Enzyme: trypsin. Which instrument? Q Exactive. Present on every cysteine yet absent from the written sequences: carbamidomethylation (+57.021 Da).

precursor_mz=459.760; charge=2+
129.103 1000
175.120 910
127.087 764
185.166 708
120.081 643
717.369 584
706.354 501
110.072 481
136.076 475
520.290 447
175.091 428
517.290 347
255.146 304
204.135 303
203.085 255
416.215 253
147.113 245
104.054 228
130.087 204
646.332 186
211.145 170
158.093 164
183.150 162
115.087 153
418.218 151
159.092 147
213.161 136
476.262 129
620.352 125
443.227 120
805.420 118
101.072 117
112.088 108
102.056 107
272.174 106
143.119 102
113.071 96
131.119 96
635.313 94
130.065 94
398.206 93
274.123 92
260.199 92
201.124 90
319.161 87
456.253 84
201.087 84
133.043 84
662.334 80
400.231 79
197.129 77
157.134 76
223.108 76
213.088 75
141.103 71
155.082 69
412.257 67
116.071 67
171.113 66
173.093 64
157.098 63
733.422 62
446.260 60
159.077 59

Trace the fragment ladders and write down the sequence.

The precursor ion (m/z 459.760, charge 2+) has a neutral mass of 917.505 Da.

Beginning at water plus a proton (19.018), read the y ions from the C-terminus:
y1 175.120: +156.102 = R
y2 272.174: +97.054 = P
y4 520.290: +248.116 = a mass that would fit F + T
y5 635.313: +115.023 = D
y6 706.354: +71.041 = A
y7 805.420: +99.066 = V
Step from the last y ion to MH+: 113.09 = L/I

Combined: LVAD{248.116}PR. These steps give only the mass of each gap. Each L may be isoleucine.

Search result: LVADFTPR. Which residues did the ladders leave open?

FT accounts for the 248.116 gap (calc. 248.116).
Total: 917.497 Da calculated, 917.505 Da from the precursor.

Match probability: 0.90
Fragment ions:
m/z 112.09: imm R-NH3
m/z 120.08: imm F
m/z 158.09: y1-NH3
m/z 175.12: y1
m/z 185.17: a2
m/z 213.16: b2
m/z 255.15: y2-NH3
m/z 272.17: y2
m/z 520.29: y4
m/z 635.31: y5
m/z 706.35: y6
m/z 805.42: y7